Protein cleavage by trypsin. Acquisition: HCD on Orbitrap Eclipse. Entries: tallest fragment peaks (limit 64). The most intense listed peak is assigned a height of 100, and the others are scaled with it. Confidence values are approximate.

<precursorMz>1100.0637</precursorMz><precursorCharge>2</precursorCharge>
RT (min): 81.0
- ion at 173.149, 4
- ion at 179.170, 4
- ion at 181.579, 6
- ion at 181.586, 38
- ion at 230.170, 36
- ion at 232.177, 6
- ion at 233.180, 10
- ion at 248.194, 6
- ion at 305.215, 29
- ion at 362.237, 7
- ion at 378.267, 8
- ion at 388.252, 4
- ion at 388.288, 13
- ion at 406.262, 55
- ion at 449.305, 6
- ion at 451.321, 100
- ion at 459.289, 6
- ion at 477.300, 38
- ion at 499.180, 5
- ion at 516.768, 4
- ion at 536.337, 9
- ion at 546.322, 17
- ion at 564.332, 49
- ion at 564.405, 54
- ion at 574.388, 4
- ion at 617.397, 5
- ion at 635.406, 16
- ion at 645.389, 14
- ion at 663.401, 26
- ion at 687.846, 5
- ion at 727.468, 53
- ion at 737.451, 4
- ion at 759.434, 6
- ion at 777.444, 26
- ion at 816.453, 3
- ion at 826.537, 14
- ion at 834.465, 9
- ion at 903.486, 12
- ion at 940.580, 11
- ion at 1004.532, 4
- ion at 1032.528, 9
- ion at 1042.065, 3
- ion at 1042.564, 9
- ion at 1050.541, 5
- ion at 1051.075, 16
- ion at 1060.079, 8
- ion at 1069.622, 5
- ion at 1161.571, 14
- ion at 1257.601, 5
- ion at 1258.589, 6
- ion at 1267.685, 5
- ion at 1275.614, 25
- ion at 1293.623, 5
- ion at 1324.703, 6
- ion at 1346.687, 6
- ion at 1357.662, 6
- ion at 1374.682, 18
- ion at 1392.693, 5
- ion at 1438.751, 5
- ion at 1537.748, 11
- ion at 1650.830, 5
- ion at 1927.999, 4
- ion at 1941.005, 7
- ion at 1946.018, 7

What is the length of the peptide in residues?
14 residues in total.

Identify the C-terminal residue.
K, lysine.

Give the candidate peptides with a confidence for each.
{"(tmtpro)-TASVNGS(ph)EENVYLK(tmtpro)": "almost certain"}

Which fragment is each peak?
tag ion at 305.215, a(1) at 378.267, b(1) at 406.262, a(2) at 449.305, y(1) at 451.321, b(2)-H2O at 459.289, b(2) at 477.300, a(3) at 536.337, b(3)-H2O at 546.322, b(3) at 564.332, y(2) at 564.405, a(4) at 635.406, b(4)-H2O at 645.389, b(4) at 663.401, y(3) at 727.468, b(5)-H2O at 759.434, b(5) at 777.444, b(6)-H2O at 816.453, y(4) at 826.537, b(6) at 834.465, b(7)-H3PO4 at 903.486, y(5) at 940.580, b(8)-H3PO4 at 1032.528, prec-H3PO4²⁺ at 1051.075, y(6) at 1069.622, b(9)-H3PO4 at 1161.571, y(8)-H3PO4 at 1267.685, b(10)-H3PO4 at 1275.614, y(9)-H3PO4 at 1324.703, b(11)-H3PO4 at 1374.682, y(10)-H3PO4 at 1438.751, b(12)-H3PO4 at 1537.748, b(13)-H3PO4 at 1650.830

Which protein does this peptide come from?
Uncharacterized protein (PF3D7_1140400, Q8IHW1), residues 11 to 24.

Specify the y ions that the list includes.
y1, y2, y3, y4, y5 and y6.

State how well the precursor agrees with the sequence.
Compared with the calculated m/z (1100.0631), the error amounts to +0.5 ppm.